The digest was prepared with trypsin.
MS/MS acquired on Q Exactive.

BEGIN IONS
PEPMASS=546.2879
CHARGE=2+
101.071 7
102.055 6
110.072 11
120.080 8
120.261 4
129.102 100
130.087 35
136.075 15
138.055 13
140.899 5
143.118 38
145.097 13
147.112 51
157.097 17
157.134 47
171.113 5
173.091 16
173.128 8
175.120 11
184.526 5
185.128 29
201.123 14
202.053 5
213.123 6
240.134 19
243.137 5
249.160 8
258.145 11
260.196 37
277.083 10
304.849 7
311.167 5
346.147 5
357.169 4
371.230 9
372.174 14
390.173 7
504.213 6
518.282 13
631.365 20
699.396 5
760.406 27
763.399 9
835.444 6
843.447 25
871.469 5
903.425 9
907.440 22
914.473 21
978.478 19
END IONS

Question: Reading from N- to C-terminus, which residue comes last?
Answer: K, that is, lysine.

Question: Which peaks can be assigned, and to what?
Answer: 129.10 y1-H2O, 147.11 y1, 157.13 a2, 260.20 y2, 130.09 y1-NH3, 185.13 b2, 760.41 y6, 843.45 y7-CH4SO, 907.44 y7, 631.37 y5, 978.48 y8, 372.17 int(EIE), 518.28 y4, 371.23 y3-H2O, 102.06 imm. E

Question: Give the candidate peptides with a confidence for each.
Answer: IAM[Oxidation]EIEELK
Est. probability: 99%